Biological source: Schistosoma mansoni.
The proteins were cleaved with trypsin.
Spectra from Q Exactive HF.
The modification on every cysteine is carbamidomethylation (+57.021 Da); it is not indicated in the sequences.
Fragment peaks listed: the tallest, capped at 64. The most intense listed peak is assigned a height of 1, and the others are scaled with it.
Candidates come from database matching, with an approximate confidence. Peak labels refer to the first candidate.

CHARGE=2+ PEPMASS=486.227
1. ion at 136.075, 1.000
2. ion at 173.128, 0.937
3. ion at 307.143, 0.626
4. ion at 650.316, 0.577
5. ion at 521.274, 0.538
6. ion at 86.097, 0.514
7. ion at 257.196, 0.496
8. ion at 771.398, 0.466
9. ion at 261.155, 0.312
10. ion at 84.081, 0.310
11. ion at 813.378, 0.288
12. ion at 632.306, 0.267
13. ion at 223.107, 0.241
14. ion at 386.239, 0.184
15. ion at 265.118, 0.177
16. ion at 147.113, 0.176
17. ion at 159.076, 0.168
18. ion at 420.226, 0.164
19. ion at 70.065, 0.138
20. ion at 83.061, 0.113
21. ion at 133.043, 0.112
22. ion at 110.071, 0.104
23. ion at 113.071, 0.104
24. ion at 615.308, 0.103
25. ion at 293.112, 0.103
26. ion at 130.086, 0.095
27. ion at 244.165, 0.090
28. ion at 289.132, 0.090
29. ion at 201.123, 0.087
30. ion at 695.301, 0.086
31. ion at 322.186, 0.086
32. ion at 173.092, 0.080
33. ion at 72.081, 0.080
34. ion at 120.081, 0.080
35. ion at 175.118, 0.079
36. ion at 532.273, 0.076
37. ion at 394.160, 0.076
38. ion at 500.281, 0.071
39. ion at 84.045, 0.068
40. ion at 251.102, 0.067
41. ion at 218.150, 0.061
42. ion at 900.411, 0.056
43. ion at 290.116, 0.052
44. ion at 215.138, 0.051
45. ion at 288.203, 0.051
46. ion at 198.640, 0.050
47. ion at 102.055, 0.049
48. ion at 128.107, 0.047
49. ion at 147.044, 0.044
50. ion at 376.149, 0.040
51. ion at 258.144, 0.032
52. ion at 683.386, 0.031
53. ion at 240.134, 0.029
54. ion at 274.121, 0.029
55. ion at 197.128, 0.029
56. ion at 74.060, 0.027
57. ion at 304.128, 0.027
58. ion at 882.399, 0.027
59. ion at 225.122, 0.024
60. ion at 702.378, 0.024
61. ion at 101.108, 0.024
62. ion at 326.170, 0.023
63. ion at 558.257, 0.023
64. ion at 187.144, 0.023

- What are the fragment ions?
  147.113 [y(1) +K] | 307.143 [y(2) +C] | 420.226 [y(3) +L] | 521.274 [y(4) +T] | 650.316 [y(5) +E] | 813.378 [y(6) +Y] | 900.411 [y(7) +S] | 159.076 [b(2) +AS] | 130.086 [y(1)-NH3] | 289.132 [y(2)-H2O] | 290.116 [y(2)-NH3] | 632.306 [y(5)-H2O] | 882.399 [y(7)-H2O] | 304.128 [b(3)-H2O] | 187.144 [int(TL-CO)] | 197.128 [int(TL-H2O)] | 215.138 [int(TL)] | 223.107 [int(SY-CO)] | 251.102 [int(SY)] | 265.118 [int(YE-CO)] | 274.121 [int(LC)] | 293.112 [int(YE)] | 376.149 [int(YET-H2O)] | 394.160 [int(YET)] | 74.060 [imm T] | 84.045 [imm E-H2O] | 84.081 [imm K-NH3] | 86.097 [imm L/I] | 101.108 [imm K] | 102.055 [imm E] | 133.043 [imm C(cam)] | 136.075 [imm Y]

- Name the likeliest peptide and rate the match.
  #1 ASYETLCK: near certain
Another precursor seems to contribute: SIGVDNPAAK, 2+, precursor 486.26. Ions: 201.123 [b(2)] | 218.150 [y(2)] | 258.144 [b(3)] | 386.239 [y(4)] | 500.281 [y(5)] | 615.308 [y(6)] | 771.398 [y(8)]